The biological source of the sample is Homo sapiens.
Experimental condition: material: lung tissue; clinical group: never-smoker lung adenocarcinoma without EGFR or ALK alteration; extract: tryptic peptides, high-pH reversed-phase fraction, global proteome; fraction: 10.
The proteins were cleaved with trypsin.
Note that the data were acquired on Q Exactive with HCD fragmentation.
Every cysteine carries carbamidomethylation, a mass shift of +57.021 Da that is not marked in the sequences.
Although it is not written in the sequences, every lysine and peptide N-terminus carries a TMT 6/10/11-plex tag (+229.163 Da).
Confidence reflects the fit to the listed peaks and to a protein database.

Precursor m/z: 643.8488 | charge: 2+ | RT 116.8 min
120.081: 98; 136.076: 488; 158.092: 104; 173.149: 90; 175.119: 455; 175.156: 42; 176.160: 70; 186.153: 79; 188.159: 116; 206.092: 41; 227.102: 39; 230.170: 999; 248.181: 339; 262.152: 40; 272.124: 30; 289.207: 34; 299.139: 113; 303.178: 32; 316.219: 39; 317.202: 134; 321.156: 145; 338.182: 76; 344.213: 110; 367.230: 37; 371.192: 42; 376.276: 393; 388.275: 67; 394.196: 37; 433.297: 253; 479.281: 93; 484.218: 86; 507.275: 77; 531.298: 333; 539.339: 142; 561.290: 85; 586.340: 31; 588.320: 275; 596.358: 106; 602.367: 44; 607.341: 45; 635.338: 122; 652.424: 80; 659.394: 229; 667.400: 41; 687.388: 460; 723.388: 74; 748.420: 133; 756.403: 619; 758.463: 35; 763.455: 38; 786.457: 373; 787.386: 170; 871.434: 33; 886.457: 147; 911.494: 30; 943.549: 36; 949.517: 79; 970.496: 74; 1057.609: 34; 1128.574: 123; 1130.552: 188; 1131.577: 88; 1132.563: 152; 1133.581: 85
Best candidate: SVDGVVYYR 99%
Calculated mass: 1285.6869 Da
Bonds covered: 8 of 8
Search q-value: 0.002
Protein: Stomatin (STOM, P27105)
Protein positions: 117-125
Protein's organism: Homo sapiens
Specificity: one end was not made by the enzyme
Residues the ladder does not order: none
Peak annotations:
230.170 → tag ion
756.403 → y6
136.076 → imm Y
687.388 → b5
175.119 → y1
786.457 → b6
531.298 → b3
588.320 → b4
659.394 → a5
321.156 → y2-NH3
317.202 → b1
635.338 → prec-NH3²⁺
158.092 → y1-NH3
484.218 → y3-NH3
949.517 → b7
338.182 → y2
970.496 → y8
388.275 → a2
371.192 → internal-VDGV
758.463 → a6
289.207 → a1
871.434 → y7
272.124 → internal-VDG